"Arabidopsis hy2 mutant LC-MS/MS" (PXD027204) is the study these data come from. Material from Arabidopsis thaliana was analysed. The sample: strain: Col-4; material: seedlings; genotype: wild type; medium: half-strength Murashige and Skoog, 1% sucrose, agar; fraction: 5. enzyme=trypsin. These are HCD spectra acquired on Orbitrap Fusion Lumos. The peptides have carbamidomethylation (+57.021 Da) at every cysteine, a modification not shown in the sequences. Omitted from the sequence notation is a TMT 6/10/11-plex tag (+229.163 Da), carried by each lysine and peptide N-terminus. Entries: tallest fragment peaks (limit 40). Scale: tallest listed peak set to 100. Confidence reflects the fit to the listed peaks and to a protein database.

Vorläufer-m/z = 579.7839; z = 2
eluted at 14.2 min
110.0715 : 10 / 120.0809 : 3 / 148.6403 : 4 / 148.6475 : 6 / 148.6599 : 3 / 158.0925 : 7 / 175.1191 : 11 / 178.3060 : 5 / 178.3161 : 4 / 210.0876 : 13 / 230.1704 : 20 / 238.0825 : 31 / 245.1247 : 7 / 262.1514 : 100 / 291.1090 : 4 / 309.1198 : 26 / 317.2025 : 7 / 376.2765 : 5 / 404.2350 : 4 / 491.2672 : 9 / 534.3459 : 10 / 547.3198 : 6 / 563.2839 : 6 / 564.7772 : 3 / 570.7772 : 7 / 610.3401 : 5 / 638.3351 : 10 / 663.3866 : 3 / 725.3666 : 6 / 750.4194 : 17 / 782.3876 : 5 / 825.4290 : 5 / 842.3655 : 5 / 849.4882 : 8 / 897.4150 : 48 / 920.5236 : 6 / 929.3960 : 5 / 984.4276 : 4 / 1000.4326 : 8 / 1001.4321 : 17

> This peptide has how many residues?
9 residues long.

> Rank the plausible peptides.
SSSFSGDSR
P(correct): 99%
Also possible: none close

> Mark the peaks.
175.1191	y1
262.1514	y2
842.3655	y8
317.2025	b1
404.2350	b2
491.2672	b3
638.3351	b4
725.3666	b5
782.3876	b6
897.4150	b7
158.0925	y1-17
245.1247	y2-17
610.3401	a4
570.7772	p-18^2
120.0809	imm F
230.1704	cleaved tag

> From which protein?
Starch synthase 1, chloroplastic/amyloplastic (SS1, Q9FNF2), residues 50 to 58; it is shared, with other genes numbering 3.

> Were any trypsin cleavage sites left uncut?
No site was missed.

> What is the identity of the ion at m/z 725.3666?
The ion at m/z 725.3666 is b5, corresponding to the first 5 residues (SSSFS), charge 1+.

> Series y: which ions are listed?
y1, y2 and y8.